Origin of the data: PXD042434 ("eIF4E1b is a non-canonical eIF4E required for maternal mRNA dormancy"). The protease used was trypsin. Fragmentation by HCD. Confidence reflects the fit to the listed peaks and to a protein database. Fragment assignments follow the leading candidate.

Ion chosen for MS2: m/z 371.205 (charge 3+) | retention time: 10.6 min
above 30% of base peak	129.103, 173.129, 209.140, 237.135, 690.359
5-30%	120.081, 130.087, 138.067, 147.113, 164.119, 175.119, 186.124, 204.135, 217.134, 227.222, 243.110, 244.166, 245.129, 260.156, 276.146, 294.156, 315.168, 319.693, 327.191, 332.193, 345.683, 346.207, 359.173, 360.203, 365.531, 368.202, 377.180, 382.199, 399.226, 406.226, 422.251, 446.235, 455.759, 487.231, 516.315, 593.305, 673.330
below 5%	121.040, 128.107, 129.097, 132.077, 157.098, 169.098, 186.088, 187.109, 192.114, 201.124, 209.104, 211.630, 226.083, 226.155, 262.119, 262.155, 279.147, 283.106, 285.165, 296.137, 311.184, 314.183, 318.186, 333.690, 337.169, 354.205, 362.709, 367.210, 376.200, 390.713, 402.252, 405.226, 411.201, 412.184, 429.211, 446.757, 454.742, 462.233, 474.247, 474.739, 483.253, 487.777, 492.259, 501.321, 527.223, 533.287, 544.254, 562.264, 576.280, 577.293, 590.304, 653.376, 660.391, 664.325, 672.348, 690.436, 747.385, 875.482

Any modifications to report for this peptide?
No, none.

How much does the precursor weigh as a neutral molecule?
1110.593 Da. Working: subtract the proton mass 1.00728 from the m/z, then multiply by 3.

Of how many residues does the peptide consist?
10 amino acid residues.

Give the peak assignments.
y1 +K = 147.113, y2 +G = 204.135, y3 +Q = 332.193, y4 +N = 446.235, y5 +F = 593.305, y6 +P = 690.359, y6++ = 345.683, y8 +GK = 875.482, y9++ +V = 487.777, b2 +HV = 237.135, b3 +G = 294.156, b4 +K = 422.251, b4++ = 211.630, b5++ +P = 260.156, b6++ +F = 333.690, b7++ +N = 390.713, b8++ +Q = 454.742, b9++ +G = 483.253, y1-H2O = 129.103, y1-NH3 = 130.087, y2-H2O = 186.124, y2-NH3 = 187.109, y3-H2O = 314.183, y3-NH3 = 315.168, y4-NH3 = 429.211, y5-NH3 = 576.280, y6-NH3 = 673.330, y6-NH3++ = 337.169, b3-H2O = 276.146, b4-NH3 = 405.226, b7-NH3++ = 382.199, b9-H2O++ = 474.247, b9-NH3++ = 474.739, a2 = 209.140, p-NH3+++ = 365.531, int. VG = 157.098, int. QG = 186.088, int. PF-CO = 217.134, int. KP = 226.155, int. NQ = 243.110, int. PF = 245.129, int. FN = 262.119, int. PFN = 359.173, int. PFNQ = 487.231, int. PFNQG = 544.254, imm. F = 120.081

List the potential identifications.
  HVGKPFNQGK | secure